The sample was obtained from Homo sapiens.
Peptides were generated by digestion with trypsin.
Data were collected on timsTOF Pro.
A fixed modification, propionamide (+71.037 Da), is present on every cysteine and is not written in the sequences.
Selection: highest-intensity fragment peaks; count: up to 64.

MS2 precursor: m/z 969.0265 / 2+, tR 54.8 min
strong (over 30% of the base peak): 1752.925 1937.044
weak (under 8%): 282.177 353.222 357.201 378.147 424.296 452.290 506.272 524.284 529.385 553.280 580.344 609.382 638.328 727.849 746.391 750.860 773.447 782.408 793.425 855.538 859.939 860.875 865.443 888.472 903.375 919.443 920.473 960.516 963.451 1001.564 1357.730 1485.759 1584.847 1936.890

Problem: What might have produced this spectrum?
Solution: {"ALPAVQQNNLDEDLIRK": "almost certain, 99%"}

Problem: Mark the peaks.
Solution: [(1937.044, "precursor"), (1752.925, "y15"), (452.290, "b5"), (529.385, "y4"), (580.344, "b6"), (1001.564, "y8"), (353.222, "b4"), (1357.730, "y11"), (888.472, "y7"), (960.516, "precursor-NH3++"), (638.328, "int. PAVQQN"), (1485.759, "y12"), (773.447, "y6"), (524.284, "int. PAVQQ"), (282.177, "b3"), (1584.847, "y13")]